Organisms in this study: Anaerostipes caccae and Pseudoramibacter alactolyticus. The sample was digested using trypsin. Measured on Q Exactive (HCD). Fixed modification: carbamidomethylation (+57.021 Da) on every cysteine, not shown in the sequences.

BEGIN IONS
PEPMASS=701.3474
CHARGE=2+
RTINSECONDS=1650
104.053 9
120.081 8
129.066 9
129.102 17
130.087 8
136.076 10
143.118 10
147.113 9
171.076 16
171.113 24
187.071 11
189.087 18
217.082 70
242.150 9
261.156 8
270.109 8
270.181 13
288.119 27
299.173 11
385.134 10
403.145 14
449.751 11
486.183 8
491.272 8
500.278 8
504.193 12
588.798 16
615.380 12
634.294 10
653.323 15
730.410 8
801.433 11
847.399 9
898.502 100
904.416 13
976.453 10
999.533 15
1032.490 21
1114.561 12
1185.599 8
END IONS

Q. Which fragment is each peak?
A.
m/z 147.113: y1
m/z 615.380: y6
m/z 730.410: y7
m/z 801.433: y8
m/z 898.502: y9
m/z 449.751: y9^2
m/z 999.533: y10
m/z 500.278: y10^2
m/z 1114.561: y11
m/z 1185.599: y12
m/z 217.082: b2
m/z 288.119: b3
m/z 403.145: b4
m/z 504.193: b5
m/z 129.102: y1-H2O
m/z 130.087: y1-NH3
m/z 491.272: y10-H2O^2
m/z 270.109: b3-H2O
m/z 385.134: b4-H2O
m/z 486.183: b5-H2O
m/z 189.087: a2
m/z 143.118: int(AV-CO)
m/z 171.113: int(AV)
m/z 187.071: int(N[Deamidated]A)
m/z 299.173: int(ALN)

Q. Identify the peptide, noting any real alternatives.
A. TN[Deamidated]ADTPADALNAVK [highly likely]

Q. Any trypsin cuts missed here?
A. Zero.

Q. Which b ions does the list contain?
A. b2, b3, b4 and b5.

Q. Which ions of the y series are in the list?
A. y1, y6, y7, y8, y9, y10, y11 and y12.

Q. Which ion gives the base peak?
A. The peak at m/z 898.502 belongs to y9, i.e. the last 9 residues (PADALNAVK), charge 1+.